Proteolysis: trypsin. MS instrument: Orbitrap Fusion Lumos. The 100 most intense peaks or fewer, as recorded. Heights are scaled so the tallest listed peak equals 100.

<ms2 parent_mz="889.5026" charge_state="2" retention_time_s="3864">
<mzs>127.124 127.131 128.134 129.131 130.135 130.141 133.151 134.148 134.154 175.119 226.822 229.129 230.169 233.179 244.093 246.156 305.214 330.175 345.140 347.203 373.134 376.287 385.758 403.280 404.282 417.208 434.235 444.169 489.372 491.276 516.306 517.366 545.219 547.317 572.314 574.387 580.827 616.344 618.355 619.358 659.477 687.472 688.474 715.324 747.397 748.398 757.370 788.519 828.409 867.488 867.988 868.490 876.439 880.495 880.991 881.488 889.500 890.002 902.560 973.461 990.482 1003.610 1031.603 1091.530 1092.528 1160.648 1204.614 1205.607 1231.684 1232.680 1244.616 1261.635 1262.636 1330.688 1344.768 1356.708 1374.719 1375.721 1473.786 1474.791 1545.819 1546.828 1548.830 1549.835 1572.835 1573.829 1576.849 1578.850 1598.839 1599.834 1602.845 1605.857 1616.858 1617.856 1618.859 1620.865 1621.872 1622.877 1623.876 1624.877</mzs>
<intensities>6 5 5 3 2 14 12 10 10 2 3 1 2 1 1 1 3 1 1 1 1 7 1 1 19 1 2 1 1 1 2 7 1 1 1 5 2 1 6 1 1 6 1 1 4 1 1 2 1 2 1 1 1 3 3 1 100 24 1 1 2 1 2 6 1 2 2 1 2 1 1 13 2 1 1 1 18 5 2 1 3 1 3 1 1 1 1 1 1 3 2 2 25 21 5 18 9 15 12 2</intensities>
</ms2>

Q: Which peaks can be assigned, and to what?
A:
175.119 → y1+
246.156 → y2+
347.203 → y3+
434.235 → y4+
547.317 → y5+
618.355 → y6+
747.397 → y7+
876.439 → y8+
990.482 → y9+
1091.530 → y10+
1204.614 → y11+
1261.635 → y12+
1374.719 → y13+
404.282 → b1+
517.366 → b2+
574.387 → b3+
687.472 → b4+
788.519 → b5+
902.560 → b6+
1031.603 → b7+
1160.648 → b8+
1231.684 → b9+
1344.768 → b10+
229.129 → y2-NH3+
330.175 → y3-NH3+
417.208 → y4-NH3+
973.461 → y9-NH3+
1244.616 → y12-NH3+
1356.708 → y13-H2O+
376.287 → a1+
489.372 → a2+
659.477 → a4+
1003.610 → a7+
880.495 → p-H2O++
889.500 → p++
244.093 → int NE
345.140 → int TNE
373.134 → int NEE
444.169 → int NEEA
305.214 → cleaved tag
127.124 → reporter ion
127.131 → reporter ion
128.134 → reporter ion
129.131 → reporter ion
130.135 → reporter ion
130.141 → reporter ion
133.151 → reporter ion
134.148 → reporter ion
134.154 → reporter ion
619.358 → y6+ isotope
688.474 → b4+ isotope
748.398 → y7+ isotope
880.991 → p-H2O++ isotope
881.488 → p-H2O++ 2nd isotope
890.002 → p++ isotope
1092.528 → y10+ isotope
1205.607 → y11+ isotope
1232.680 → b9+ isotope
1262.636 → y12+ isotope
1375.721 → y13+ isotope

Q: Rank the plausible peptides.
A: [+304.2071]-VIGITNEEAISTAR
Confidence: high
Alternative assignments: none

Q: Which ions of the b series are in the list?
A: b1, b2, b3, b4, b5, b6, b7, b8, b9 and b10.

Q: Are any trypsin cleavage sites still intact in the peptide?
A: No, none.

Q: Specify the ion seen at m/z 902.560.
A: m/z 902.560 = b6+; the first 6 residues (VIGITN), charge 1+.

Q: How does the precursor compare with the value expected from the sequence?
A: Using the theoretical m/z of 889.5026, one obtains an error of 0.0 ppm.